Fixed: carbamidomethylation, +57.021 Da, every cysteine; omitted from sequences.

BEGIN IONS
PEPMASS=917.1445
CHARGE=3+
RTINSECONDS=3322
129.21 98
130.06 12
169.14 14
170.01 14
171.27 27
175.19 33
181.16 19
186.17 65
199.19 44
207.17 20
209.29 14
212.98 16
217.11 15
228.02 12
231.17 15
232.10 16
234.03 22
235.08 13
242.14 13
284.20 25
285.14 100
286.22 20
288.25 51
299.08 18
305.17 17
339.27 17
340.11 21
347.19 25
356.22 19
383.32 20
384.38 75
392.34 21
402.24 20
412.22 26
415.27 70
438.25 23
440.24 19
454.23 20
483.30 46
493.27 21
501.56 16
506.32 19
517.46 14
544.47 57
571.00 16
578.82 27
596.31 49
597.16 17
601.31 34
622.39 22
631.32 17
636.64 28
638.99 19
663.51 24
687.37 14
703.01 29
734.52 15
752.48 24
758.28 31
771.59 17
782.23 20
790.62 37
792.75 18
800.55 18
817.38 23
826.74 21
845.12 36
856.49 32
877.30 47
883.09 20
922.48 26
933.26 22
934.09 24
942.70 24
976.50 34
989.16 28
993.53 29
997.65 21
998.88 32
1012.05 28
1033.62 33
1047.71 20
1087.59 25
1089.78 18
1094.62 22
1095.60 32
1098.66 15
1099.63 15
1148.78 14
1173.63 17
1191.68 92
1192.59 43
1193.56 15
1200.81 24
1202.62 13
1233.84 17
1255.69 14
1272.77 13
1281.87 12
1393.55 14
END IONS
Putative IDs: {"TGKPGHVLPAEIAESAPTAGLMQTSSAK": "very high, 98%"}
Modifications: none
Molecular formula: C118H197N33O40S
Precursor mass error: +0.0 ppm
Backbone bonds with an ion: 15 of 27
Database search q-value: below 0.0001
Source protein: DUF3052 domain-containing protein (MSMEI_4221, I7G4W9)
Measured neutral mass: 2748.412 Da
Stretches of unproven order: T1-P4, G5-V7, P9-E11, E14-A16, G20-L21, M22-Q23, A27-K28
Annotation: y1-H2O = 129.21, y12 = 1191.68, b4 = 384.38, b11^2+ = 544.47, y12^2+ = 596.31, y12 iso1 = 1192.59, b8 = 790.62, b26^3+ = 845.12, b12^2+ = 601.31, y10 = 993.53, b13^2+ = 636.64, y9 = 922.48, b11 = 1087.59, y7 = 752.48, b12 = 1200.81, y11 = 1094.62, y4 = 392.34, y5 = 493.27, y3 = 305.17, b7^2+ = 339.27, y7-H2O = 734.52

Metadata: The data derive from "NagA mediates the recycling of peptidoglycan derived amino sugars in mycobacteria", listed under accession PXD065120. The biological source of the sample is Mycolicibacterium smegmatis. Protein cleavage by trypsin. Instrument = Orbitrap Fusion. MS2 resolution: low (0.5 m/z tolerance).